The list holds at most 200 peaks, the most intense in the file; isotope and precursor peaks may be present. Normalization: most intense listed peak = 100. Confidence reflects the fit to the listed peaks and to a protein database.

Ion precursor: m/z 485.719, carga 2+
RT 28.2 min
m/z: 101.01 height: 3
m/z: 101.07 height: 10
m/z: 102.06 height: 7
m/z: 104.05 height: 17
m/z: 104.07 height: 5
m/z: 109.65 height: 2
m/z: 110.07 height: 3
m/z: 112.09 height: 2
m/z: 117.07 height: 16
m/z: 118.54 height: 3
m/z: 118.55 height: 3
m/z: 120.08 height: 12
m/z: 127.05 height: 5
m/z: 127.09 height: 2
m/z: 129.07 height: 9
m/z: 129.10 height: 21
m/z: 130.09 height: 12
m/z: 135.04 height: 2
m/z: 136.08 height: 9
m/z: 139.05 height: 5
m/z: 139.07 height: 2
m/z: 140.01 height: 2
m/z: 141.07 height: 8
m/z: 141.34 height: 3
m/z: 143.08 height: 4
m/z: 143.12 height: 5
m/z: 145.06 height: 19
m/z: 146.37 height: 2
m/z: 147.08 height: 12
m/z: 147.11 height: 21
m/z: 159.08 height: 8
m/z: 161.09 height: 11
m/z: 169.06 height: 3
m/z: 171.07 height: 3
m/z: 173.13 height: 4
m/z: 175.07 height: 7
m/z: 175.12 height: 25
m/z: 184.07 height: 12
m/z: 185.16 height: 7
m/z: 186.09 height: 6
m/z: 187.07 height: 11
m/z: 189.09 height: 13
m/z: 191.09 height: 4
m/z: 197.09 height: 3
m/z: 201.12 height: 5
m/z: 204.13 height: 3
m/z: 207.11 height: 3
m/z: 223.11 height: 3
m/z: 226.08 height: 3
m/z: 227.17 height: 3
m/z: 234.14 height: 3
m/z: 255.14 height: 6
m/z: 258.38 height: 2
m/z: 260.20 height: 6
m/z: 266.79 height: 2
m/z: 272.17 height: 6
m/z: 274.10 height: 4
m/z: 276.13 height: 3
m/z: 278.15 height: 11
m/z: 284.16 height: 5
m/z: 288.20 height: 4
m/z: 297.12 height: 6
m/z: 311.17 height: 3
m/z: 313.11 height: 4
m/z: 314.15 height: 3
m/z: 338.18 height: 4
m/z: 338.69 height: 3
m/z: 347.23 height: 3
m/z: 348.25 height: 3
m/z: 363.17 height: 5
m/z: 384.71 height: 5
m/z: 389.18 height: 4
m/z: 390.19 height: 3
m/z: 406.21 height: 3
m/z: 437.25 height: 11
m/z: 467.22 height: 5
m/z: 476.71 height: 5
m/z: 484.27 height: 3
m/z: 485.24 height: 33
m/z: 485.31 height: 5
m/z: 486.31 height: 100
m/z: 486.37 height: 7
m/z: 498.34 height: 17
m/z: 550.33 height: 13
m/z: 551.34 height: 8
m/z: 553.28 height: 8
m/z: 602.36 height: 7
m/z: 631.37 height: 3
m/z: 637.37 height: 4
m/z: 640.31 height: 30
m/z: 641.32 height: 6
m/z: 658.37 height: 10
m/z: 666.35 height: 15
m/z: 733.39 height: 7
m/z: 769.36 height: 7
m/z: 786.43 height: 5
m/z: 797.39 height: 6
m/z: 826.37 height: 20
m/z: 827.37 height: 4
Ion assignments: 147.11 [y1 +K], 278.15 [y2 +M], 406.21 [y3 +Q], 553.28 [y4 +F], 640.31 [y5 +S], 769.36 [y6 +E], 826.37 [y7 +G], 145.06 [b2 +GS], 129.10 [y1-H2O], 130.09 [y1-NH3], 389.18 [y3-NH3], 127.05 [b2-H2O], 184.07 [b3-H2O], 313.11 [b4-H2O], 117.07 [a2], 476.71 [parent-H2O^2+], 274.10 [SGE internal], 363.17 [SFQ internal], 101.07 [imm. Q], 102.06 [imm. E], 104.05 [imm. M], 120.08 [imm. F], 641.32 [y5 M+1], 827.37 [y7 M+1]
Sequence: GSGESFQMK (prob. 0.99)
Modified residues: none | Formula: C40H63N11O15S | Theoretical neutral mass: 969.4226 Da | Bond coverage: 7 of 8 | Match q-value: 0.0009 | Protein: Altered inheritance of mitochondria protein 24, mitochondrial (Mp_4g15130, A0AAF6BA37) | Location: 213-221 | Species: Marchantia polymorpha | Neutral mass: 969.423 Da | Residues the ladder does not order: G1-S2

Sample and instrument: Taxon: Marchantia polymorpha. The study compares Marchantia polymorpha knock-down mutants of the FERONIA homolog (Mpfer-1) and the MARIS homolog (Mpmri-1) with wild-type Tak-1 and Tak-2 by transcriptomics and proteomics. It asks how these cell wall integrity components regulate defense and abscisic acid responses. Sample conditions: run type: fraction series; material: thallus with rhizoids; pooled conditions: Tak-1, Tak-2, Mpfer-1, Mpmri-1; extract: strong cation exchange fractionation; fraction: SCX fraction 6. Proteins were proteolysed with trypsin. Peptides were fragmented with HCD and the spectra were recorded on Q Exactive Plus.